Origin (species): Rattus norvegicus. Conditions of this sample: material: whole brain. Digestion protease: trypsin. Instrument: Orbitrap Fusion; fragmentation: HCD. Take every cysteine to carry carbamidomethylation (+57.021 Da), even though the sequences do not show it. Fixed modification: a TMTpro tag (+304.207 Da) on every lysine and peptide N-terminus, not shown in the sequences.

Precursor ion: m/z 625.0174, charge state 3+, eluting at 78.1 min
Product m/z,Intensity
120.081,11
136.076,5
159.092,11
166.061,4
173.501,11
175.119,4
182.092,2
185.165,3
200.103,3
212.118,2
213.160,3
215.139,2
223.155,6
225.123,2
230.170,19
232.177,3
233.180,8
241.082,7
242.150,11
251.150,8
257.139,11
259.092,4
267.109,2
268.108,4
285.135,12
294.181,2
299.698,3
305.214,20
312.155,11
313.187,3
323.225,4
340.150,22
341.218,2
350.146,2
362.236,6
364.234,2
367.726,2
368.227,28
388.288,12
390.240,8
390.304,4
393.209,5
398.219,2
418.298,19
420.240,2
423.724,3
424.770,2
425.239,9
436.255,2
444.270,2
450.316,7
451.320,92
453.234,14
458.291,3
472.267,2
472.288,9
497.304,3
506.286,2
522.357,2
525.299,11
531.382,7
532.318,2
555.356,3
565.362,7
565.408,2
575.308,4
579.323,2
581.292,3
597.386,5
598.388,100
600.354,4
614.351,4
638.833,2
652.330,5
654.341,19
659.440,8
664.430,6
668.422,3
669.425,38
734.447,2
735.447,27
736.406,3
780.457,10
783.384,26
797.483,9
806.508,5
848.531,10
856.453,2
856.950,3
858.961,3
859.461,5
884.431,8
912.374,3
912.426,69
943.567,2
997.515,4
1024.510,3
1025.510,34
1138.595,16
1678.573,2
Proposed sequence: GYEEEILHFK (prob. 99%)
Mods: only the fixed ones | Calculated mass: 1872.0278 Da | Error: +1.3 ppm | Bond coverage: 9 of 9 | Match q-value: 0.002 | Source protein: DNA repair protein RAD50 (Rad50, Q9JIL8) | Species: Rattus norvegicus | Order not fixed by the main ion series: none
Labelled peaks: 120.081 imm(F), 136.076 imm(Y), 223.155 LH-28 internal, 241.082 EE-18 internal, 251.150 LH internal, 257.139 HF-28 internal, 259.092 EE internal, 285.135 HF internal, 299.698 y2^2, 305.214 whole tag, 362.236 b1, 364.234 ILH internal, 368.227 y3^2, 398.219 LHF internal, 424.770 y4^2, 451.320 y1, 497.304 a2, 525.299 b2, 598.388 y2, 654.341 b3, 735.447 y3, 783.384 b4, 848.531 y4, 884.431 a5, 912.426 b5, 997.515 a6, 1025.510 b6, 1138.595 b7